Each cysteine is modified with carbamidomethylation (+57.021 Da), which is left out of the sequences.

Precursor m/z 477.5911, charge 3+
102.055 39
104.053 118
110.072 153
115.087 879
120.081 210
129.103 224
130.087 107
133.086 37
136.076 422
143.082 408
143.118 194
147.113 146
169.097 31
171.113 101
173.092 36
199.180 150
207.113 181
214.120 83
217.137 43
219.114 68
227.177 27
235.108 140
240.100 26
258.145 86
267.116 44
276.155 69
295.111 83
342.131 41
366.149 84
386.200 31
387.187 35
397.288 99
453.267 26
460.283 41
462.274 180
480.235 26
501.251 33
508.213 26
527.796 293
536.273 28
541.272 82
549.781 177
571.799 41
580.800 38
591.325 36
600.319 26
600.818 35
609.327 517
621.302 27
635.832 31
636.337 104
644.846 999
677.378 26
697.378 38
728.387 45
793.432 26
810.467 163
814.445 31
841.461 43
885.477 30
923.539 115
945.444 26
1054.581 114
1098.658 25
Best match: (+43.01)-VAYMILRHQEK (prob. 0.99)
Molecular formula: C63H103N19O17S
Error: +1.0 ppm
Bonds covered: 9 of 10
Protein match: Probable fibrosin-1 (FBRS, Q9HAH7)
Location: 93-103
Taxon: Homo sapiens
Order taken from the database: H8-Q9
Fragment matches:
  644.846 y10 2+
  115.087 a1
  609.327 y9 2+
  136.076 immonium Y
  143.082 b1
  527.796 y8 2+
  129.103 y1-H2O
  207.113 int AY-CO
  462.274 y7 2+
  810.467 y6
  110.072 immonium H
  199.180 int IL-CO
  147.113 y1
  235.108 int AY
  104.053 immonium M
  923.539 y7
  1054.581 y8
  130.087 y1-NH3
  636.337 y10-NH3 2+
  258.145 y2-H2O
  366.149 int AYM
  214.120 b2
  295.111 int YM
  541.272 y4
  276.155 y2
  267.116 int YM-CO
  102.055 immonium E
  697.378 y5
  600.818 y9-NH3 2+
  387.187 y3-NH3
  386.200 y3-H2O
  635.832 y10-H2O 2+
  227.177 int IL
  621.302 b5
  453.267 y7-H2O 2+
  600.319 y9-H2O 2+
  793.432 y6-NH3

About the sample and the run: The sample derives from Homo sapiens. Proteins were cut into peptides with trypsin. Fragment ions were generated by HCD.